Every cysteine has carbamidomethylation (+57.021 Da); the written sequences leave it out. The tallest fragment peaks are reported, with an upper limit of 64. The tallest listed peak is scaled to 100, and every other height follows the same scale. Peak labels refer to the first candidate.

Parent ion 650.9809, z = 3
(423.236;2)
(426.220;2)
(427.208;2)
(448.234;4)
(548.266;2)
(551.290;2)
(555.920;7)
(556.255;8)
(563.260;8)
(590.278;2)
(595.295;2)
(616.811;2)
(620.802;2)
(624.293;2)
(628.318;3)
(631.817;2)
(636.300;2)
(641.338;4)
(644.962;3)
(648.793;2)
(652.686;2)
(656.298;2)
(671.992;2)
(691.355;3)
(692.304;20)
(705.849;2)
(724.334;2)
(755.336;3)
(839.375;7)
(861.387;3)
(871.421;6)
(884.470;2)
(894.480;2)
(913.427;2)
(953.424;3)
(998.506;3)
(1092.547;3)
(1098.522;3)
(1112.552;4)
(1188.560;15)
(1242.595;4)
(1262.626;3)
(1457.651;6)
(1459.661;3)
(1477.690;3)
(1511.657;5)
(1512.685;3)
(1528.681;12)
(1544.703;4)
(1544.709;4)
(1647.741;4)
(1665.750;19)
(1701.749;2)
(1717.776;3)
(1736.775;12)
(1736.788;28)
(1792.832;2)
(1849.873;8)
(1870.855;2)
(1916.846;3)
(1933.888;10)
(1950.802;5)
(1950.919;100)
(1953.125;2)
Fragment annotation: b4 (423.24); internal AHAF (427.21); y3 (448.23); b10-NH3++ (548.27); y13+++ (555.92); y13+++ 13C (556.26); y4 (563.26); b6 (641.34); p-H2O+++ (644.96); y5 (692.30); y6 (839.38); b8 (884.47); y7 (953.42); b9 (998.51); b10 (1112.55); b11-NH3 (1242.60); y11 (1457.65); y12-NH3 (1511.66); y12 (1528.68); y13-H2O (1647.74); y13 (1665.75); y14 (1736.78); y15 (1849.87); p (1950.92)
Candidate sequences:
1) TLAHAFKDNNFEDCIR: 0.99
Formula: C84H127N25O27S | Error: +7.9 ppm | Bonds covered: 12 of 15 | Observed mass: 1949.921 Da | Residues whose order the peaks leave open: K7-D8, C14-R16

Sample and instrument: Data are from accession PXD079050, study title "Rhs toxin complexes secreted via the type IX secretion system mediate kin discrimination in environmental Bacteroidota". The analysed material came from Chryseobacterium nematophagum. Sample conditions: material: culture supernatant (secreted proteins); time: overnight culture; extract: TCA precipitation. The proteins had been digested by trypsin. The measurements were made on timsTOF HT.